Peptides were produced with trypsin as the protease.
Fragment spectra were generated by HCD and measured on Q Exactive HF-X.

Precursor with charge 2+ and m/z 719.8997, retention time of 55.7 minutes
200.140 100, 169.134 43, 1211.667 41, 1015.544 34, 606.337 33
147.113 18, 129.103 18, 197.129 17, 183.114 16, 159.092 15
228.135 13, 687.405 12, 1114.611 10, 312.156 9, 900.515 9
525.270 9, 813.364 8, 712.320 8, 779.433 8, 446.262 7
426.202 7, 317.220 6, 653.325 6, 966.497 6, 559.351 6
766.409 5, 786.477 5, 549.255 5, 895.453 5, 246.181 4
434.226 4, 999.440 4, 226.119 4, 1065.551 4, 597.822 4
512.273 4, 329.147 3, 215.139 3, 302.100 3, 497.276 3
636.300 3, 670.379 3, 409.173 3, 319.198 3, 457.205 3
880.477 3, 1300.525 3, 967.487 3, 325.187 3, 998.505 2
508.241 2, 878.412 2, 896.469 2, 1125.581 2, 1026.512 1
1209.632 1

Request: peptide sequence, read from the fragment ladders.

The precursor has m/z 719.8997 and charge 2+, which gives a neutral mass of 1437.785 Da.

y series from the C-terminal end, starting value H2O + H+ (19.018):
y1 147.113: +128.095 = K
y2 246.181: +99.068 = V
y3 317.220: +71.039 = A
y4 446.262: +129.042 = E
y5 559.351: +113.089 = L/I
y6 687.405: +128.054 = Q
y7 786.477: +99.072 = V
y8 900.515: +114.038 = N
y9 1015.544: +115.029 = D
y10 1114.611: +99.067 = V
y11 1211.667: +97.056 = P
The gap from the last y ion to the whole peptide (MH+) is 227.13, which corresponds to a gap consistent with A + R, or L/I + N, or Q + V

b ladder, starting at 1.007 for a proton, read from the N-terminus:
b2 228.135: +227.128 = a gap consistent with A + R, or L/I + N, or Q + V
b3 325.187: +97.052 = P
b ion 653.325: +328.138 = an unread stretch

Sequence with mass gaps: {227.128}PVDNVQLEAVK. Any L could be I.

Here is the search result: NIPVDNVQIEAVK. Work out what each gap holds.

NI weighs 227.127, for the gap of 227.128.
Calculated mass 1437.783 Da; observed 1437.785 Da.

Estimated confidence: confident
Assigned peaks: 129.103: y1-H2O, 147.113: y1, 169.134: int(PV-CO), 197.129: int(PV), 200.140: a2, 228.135: b2, 246.181: y2, 312.156: int(PVD), 317.220: y3, 325.187: b3, 329.147: int(VDN), 426.202: int(PVDN), 446.262: y4, 457.205: int(DNVQ), 525.270: int(PVDNV), 559.351: y5, 597.822: y11-NH3²⁺, 606.337: y11²⁺, 636.300: b6-NH3, 653.325: b6, 670.379: y6-NH3, 687.405: y6, 786.477: y7, 900.515: y8, 1015.544: y9, 1114.611: y10, 1211.667: y11